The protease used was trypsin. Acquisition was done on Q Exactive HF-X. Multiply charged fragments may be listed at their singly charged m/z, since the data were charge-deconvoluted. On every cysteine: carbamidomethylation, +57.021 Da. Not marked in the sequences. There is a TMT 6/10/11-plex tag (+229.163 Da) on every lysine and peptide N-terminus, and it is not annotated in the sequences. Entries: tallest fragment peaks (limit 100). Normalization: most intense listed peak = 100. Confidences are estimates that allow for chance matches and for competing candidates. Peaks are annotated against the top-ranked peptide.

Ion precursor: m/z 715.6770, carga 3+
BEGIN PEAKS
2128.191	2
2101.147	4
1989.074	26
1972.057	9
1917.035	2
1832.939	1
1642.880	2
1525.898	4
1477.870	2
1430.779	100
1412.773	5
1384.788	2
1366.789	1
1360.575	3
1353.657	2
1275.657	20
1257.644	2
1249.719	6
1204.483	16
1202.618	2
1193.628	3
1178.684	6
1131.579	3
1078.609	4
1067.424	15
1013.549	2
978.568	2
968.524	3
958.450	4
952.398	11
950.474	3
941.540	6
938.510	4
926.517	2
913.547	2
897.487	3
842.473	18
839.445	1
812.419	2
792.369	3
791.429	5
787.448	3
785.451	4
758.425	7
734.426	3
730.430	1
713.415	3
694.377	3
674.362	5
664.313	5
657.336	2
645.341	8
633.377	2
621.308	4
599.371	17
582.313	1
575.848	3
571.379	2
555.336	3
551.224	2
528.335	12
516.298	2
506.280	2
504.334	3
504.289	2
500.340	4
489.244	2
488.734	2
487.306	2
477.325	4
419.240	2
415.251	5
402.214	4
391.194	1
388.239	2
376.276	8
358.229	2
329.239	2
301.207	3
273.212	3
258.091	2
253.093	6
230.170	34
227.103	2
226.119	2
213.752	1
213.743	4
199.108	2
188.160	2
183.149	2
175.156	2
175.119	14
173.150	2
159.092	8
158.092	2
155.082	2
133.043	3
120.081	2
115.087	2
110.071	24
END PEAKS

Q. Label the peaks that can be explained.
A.
110.07  H immonium
133.04  C(cam) immonium
158.09  y1-NH3
159.09  W immonium
175.12  y1
230.17  cleaved tag
358.23  b2
391.19  y3
415.25  b3
500.34  a4
528.34  b4
551.22  y4
571.38  a5
599.37  b5
664.31  y5
785.45  b6
792.37  y6
842.47  b7
913.55  a8
941.54  b8
952.40  y7
1067.42  y8
1078.61  b9
1193.63  b10
1204.48  y9
1353.66  b11
1360.58  y11

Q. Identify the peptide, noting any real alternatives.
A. GAGLAWGVHDCQLCSER
How sure: almost certain, 99%

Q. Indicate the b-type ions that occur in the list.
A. b2, b3, b4, b5, b6, b7, b8, b9, b10 and b11.

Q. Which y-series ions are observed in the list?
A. y1, y3, y4, y5, y6, y7, y8, y9 and y11.

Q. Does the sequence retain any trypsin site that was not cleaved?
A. There are none.

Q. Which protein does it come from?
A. Latent-transforming growth factor beta-binding protein 4 (LTBP4, Q8N2S1), residues 314 to 330.